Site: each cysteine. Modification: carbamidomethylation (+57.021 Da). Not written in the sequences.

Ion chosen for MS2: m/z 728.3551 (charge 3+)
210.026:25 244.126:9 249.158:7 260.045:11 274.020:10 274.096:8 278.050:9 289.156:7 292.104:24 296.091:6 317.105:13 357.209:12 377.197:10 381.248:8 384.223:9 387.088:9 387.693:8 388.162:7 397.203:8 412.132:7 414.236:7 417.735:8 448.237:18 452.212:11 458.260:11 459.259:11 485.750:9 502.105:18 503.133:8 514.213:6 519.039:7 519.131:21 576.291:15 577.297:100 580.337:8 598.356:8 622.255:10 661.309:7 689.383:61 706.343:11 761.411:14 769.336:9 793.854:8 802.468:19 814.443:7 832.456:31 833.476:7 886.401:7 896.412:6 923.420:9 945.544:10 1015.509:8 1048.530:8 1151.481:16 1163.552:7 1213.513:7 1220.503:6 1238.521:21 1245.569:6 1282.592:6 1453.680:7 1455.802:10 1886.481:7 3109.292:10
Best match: ALAQTLYAISNDDTEPGFEK
Probability: 90%
Modifications: none; Formula: C96H147N23O35; Monoisotopic mass: 2182.0430 Da; Mass error: +0.2 ppm; Explained intensity: 32%; Cleavages seen: 8 of 19; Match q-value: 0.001; Protein match: ATP-dependent RNA helicase MRH4, mitochondrial (MRH4, P53166); Residues: 370-389; Taxon: Saccharomyces cerevisiae; Residues the ladder does not order: A1-Q4, T5-L6, N11-T14, P16-K20
Peak annotations: 577.30 -> y(5), 832.46 -> b(8), 1238.52 -> y(11), 1151.48 -> y(10), 761.41 -> b(7), 706.34 -> y(6), 945.54 -> b(9), 384.22 -> b(4), 580.34 -> b(6)-H2O, 598.36 -> b(6), 289.16 -> y(5)^2, 414.24 -> internal LAQT, 814.44 -> b(8)-H2O, 1220.50 -> y(11)-H2O

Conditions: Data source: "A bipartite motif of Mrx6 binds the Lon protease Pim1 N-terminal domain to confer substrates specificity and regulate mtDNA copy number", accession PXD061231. This sample is of Saccharomyces cerevisiae origin. Conditions of this sample: material: mitochondria. The enzyme used for digestion was trypsin. Acquisition was done on impact II. Fragments with a clear isotope pattern were recalculated as singly charged ions.